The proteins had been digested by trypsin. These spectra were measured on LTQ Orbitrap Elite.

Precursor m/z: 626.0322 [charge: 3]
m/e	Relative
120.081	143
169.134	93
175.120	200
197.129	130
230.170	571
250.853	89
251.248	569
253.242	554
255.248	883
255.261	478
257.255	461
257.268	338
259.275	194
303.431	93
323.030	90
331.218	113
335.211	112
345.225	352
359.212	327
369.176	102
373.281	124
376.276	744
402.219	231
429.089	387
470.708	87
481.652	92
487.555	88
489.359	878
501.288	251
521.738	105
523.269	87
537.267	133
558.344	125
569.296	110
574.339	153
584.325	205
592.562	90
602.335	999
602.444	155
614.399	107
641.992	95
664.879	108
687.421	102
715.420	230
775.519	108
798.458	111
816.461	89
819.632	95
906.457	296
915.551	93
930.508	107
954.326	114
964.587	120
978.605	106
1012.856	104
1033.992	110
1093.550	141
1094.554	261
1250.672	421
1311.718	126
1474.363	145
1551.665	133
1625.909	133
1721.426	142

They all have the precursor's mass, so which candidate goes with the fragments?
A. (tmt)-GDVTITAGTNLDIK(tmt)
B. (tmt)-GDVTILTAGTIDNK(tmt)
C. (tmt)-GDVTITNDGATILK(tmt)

(tmt)-GDVTITNDGATILK(tmt), labeled C. b and y ions matched: 7 for A, 5 for B and 9 for C.

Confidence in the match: 99%
Ion assignments:
* 230.170 = whole tag
* 376.276 = y1
* 402.219 = b2
* 489.359 = y2
* 501.288 = b3
* 574.339 = a4
* 584.325 = b4-H2O
* 602.335 = b4
* 602.444 = y3
* 687.421 = a5
* 715.420 = b5
* 798.458 = b6-H2O
* 816.461 = b6
* 930.508 = b7